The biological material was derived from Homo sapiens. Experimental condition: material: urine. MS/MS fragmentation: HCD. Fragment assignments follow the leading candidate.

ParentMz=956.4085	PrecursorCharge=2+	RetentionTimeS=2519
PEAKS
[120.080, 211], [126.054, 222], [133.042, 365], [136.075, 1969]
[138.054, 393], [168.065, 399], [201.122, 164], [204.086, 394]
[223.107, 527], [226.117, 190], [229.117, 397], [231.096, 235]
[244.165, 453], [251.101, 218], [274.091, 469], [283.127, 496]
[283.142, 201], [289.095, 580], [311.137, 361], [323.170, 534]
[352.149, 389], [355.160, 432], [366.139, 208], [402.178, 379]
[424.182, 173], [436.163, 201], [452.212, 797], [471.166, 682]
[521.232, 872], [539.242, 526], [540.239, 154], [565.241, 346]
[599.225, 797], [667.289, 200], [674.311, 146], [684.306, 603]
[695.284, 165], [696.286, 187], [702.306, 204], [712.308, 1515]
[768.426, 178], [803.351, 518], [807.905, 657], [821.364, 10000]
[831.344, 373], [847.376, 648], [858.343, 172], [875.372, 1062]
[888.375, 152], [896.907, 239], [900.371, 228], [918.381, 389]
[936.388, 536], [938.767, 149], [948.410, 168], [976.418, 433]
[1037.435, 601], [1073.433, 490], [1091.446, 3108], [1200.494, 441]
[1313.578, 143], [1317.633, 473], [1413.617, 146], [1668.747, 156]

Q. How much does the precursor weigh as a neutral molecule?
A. M = (m/z − 1.00728) × 2 = 1910.802 Da.

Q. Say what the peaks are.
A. 283.13 -> y2 +YT | 821.36 -> y7 | 936.39 -> y8 +D | 1037.44 -> y9 +T | 1200.49 -> y10 +Y | 1313.58 -> y11 +L | 311.14 -> b2 +YF | 471.17 -> b3 +C(cam) | 599.23 -> b4 +Q | 712.31 -> b5 +L | 875.37 -> b6 +Y | 976.42 -> b7 +T | 1091.45 -> b8 +D | 1413.62 -> b11 +PPQ | 352.15 -> y3-H2O | 803.35 -> y7-H2O | 918.38 -> y8-H2O | 695.28 -> b5-NH3 | 858.34 -> b6-NH3 | 1073.43 -> b8-H2O | 283.14 -> a2 | 847.38 -> a6 | 223.11 -> internal SY-CO | 226.12 -> internal PQ | 251.10 -> internal SY | 289.10 -> internal C(cam)Q | 323.17 -> internal PPQ | 355.16 -> internal PQE | 402.18 -> internal C(cam)QL | 436.16 -> internal FC(cam)Q | 452.21 -> internal PPQE | 539.24 -> internal PPQES | 565.24 -> internal C(cam)QLY | 702.31 -> internal PPQESY | 120.08 -> imm. F | 133.04 -> imm. C(cam) | 136.08 -> imm. Y

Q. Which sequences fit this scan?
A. YFC(cam)QLYTDPPQESYT
Probability correct: 99%
Alternative assignments: none close

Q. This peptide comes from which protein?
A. Cell adhesion molecule 1 (CADM1, Q9BY67), residues 122 to 136.

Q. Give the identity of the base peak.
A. m/z 821.364 corresponds to y7, i.e. the last 7 residues (PPQESYT), charge 1+.

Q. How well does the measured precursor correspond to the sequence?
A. m/z (calc) = 956.4089; error = -0.4 ppm.